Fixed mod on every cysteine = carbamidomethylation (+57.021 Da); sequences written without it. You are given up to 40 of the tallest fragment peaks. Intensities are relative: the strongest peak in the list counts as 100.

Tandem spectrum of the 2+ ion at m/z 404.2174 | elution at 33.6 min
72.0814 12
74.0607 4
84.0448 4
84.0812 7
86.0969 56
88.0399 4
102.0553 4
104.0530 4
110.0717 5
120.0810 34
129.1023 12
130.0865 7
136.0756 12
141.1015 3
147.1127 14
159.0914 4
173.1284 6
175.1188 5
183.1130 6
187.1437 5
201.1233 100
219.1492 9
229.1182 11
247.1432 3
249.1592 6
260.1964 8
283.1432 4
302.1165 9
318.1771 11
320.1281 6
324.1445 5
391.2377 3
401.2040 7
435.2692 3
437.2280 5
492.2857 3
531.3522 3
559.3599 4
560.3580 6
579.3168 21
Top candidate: DLSTMIK
Posterior probability: 98%
Mods: none; Formula: C34H62N8O12S; Error: -0.7 ppm; Bonds covered: 5 of 6; From protein: Protein ROP (PSYICH_LOCUS11462, A0A9P0GIJ9); Position in protein: 331-337; Protein's organism: Psylliodes chrysocephalus; Order not shown by the fragments: D1-L2
Fragment matches:
72.0814 12 unknown
74.0607 4 imm. T
84.0448 4 unknown
84.0812 7 imm. K-17
86.0969 56 imm. L/I
88.0399 4 a1
102.0553 4 unknown
104.0530 4 imm. M
110.0717 5 unknown
120.0810 34 unknown
129.1023 12 y1-18
130.0865 7 y1-17
136.0756 12 unknown
141.1015 3 unknown
147.1127 14 y1
159.0914 4 unknown
173.1284 6 unknown
175.1188 5 unknown
183.1130 6 unknown
187.1437 5 unknown
201.1233 100 a2
219.1492 9 unknown
229.1182 11 b2
247.1432 3 unknown
249.1592 6 unknown
260.1964 8 y2
283.1432 4 unknown
302.1165 9 internal STM-18
318.1771 11 unknown
320.1281 6 internal STM
324.1445 5 unknown
391.2377 3 y3
401.2040 7 unknown
435.2692 3 unknown
437.2280 5 unknown
492.2857 3 y4
531.3522 3 unknown
559.3599 4 unknown
560.3580 6 unknown
579.3168 21 y5

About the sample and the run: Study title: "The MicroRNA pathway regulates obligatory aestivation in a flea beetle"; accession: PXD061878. The sample is from Psylliodes chrysocephalus. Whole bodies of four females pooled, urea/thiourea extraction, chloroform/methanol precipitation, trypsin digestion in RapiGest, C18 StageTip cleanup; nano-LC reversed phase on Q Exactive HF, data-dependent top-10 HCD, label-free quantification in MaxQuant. Sample details: material: whole body, adult females (pool of 4). The peptides come from proteins digested with trypsin. The data were collected using HCD fragmentation.